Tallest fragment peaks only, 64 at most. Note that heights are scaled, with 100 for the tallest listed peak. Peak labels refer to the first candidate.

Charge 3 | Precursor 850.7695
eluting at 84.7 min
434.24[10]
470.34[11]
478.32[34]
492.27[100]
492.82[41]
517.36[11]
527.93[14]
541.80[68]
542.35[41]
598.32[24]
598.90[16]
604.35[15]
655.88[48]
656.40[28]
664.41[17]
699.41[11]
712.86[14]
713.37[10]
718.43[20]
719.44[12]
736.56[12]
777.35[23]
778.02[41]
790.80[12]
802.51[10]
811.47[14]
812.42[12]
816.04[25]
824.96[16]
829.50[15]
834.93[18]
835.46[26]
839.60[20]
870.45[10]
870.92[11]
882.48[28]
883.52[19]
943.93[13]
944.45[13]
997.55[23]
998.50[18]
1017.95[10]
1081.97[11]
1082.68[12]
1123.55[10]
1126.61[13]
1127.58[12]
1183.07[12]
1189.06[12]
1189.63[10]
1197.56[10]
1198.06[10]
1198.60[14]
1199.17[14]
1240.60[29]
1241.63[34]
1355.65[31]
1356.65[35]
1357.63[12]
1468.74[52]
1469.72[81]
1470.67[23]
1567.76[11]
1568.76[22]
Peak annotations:
mz,ion
517.36,y4+
664.41,y5+
811.47,y6+
882.48,y7+
997.55,y8+
1126.61,y9+
1240.60,y10+
1355.65,y11+
1468.74,y12+
1567.76,y13+
434.24,b1+
604.35,b3+
718.43,b4+
492.27,b6++
1082.68,b7+
541.80,b7++
598.32,b8++
655.88,b9++
712.86,b10++
777.35,b11++
834.93,b12++
870.92,b13++
943.93,b14++
1189.06,b18++
829.50,b5-NH3+
719.44,b4+ iso1
883.52,y7+ iso1
998.50,y8+ iso1
Likeliest peptide: (tmtpro)-EGLNQHVLDNEDAFFQTLR
Match probability: 99%
Modifications: a TMTpro tag on the N-terminus
Elemental formula: C106[13C]7H173N29[15N]2O36
Theoretical neutral mass: 2549.2835 Da
Source protein: Omega-amino acid--pyruvate aminotransferase (KY5_5809c, A0A291QH32)
Location: 344-362
Order not shown by the fragments: G2-L3, Q5-H6, Q16-L18

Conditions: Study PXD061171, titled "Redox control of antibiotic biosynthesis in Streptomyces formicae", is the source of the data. Organism: Streptomyces formicae. Recorded for this sample: material: whole-cell biomass; medium: SFM agar; time: 5 days growth. For digestion, trypsin was used. Instrument: Orbitrap Eclipse, CID. Fragment m/z values are accurate only to about 0.5.